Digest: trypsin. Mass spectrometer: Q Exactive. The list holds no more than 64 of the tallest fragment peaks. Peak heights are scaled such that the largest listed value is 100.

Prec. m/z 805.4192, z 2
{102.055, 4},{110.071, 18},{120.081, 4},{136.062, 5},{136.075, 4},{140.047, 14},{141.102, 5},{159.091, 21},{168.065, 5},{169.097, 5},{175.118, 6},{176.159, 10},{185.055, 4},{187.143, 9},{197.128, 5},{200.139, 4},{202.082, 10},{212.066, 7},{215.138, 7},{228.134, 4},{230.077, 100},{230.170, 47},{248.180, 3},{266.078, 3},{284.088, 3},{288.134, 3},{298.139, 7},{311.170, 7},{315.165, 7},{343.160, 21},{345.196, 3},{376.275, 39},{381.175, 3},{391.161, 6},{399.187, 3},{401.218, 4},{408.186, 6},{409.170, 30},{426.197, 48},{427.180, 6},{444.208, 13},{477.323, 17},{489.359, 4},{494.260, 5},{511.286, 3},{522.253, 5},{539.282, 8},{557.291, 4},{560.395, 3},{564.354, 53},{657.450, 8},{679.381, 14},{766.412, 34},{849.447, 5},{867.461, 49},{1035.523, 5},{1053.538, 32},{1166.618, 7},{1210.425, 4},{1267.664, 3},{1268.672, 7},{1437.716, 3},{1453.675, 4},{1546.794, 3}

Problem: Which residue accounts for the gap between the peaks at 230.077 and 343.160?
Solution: A residue mass of 113.084, that of leucine or isoleucine (L/I), matches the observed gap of 113.083.

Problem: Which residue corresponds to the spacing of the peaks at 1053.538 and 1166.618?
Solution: The spacing of 113.080 matches leucine or isoleucine (L/I), whose residue mass is 113.084.

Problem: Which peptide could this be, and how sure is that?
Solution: DNLTLWTSDSTK[TMT6plex]
ID confidence: 0.99

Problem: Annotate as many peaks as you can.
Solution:
W immonium 159.091
int LT-CO 187.143
int LT-H2O 197.128
int NL-CO 200.139
a2 202.082
b2-H2O 212.066
int LT 215.138
int NL 228.134
b2 230.077
tag ion 230.170
int WT 288.134
a3 315.165
b3 343.160
y1 376.275
int TLW 401.218
b4-H2O 426.197
b4-NH3 427.180
b4 444.208
y2 477.323
b5-H2O 539.282
b5 557.291
y3 564.354
y4 679.381
y5 766.412
y6-H2O 849.447
y6 867.461
y7-H2O 1035.523
y7 1053.538
y8 1166.618
y9 1267.664